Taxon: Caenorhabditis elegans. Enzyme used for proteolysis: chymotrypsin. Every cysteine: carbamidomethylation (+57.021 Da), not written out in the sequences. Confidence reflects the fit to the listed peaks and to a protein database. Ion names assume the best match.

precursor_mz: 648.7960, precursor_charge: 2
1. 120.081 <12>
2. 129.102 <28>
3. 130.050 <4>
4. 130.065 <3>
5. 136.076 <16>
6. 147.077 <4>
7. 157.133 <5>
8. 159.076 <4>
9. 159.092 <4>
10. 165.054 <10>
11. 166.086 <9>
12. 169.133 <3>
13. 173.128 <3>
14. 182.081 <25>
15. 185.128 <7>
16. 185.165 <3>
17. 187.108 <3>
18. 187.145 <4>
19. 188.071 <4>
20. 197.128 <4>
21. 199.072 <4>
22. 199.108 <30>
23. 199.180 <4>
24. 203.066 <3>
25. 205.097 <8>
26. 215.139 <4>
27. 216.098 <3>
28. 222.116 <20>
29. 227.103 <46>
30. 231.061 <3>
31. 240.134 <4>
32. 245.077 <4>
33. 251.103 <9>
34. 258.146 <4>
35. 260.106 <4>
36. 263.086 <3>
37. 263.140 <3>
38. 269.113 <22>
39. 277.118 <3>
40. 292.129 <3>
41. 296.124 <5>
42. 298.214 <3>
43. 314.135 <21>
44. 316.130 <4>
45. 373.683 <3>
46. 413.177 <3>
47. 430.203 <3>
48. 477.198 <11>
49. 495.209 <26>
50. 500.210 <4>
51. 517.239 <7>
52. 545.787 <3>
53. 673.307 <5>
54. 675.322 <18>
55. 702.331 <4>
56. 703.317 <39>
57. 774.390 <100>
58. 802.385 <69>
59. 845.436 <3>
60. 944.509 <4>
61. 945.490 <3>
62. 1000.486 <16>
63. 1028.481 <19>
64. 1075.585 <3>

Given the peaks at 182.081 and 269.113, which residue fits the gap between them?
It works out to 87.032, which fits serine (S) (residue mass 87.032).

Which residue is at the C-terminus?
Tyrosine (Y).

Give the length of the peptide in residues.
11 residues long.

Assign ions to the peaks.
y1 +Y 182.08; y2 +S 269.11; y4 +PE 495.21; b2 +SA 159.08; b4 +RD 430.20; b5 +S 517.24; b6 +W 703.32; b7 +V 802.39; b9 +PE 1028.48; y2-H2O 251.10; y4-H2O 477.20; b4-NH3 413.18; b5-NH3 500.21; a6 675.32; a7 774.39; a9 1000.49; internal PES-H2O 296.12; internal PES 314.14; immonium Y 136.08; immonium W 159.09

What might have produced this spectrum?
* SARDSWVPESY: high

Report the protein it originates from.
Dihydroorotate dehydrogenase (quinone), mitochondrial (dhod-1, O01815), residues 175 to 185.

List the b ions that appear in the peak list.
b2, b4, b5, b6, b7 and b9.

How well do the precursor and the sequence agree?
Taking 648.7964 as the calculated m/z, the error equals -0.6 ppm.

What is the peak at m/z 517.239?
The annotation at m/z 517.239 is b5, which stands for the first 5 residues (SARDS), charge 1+.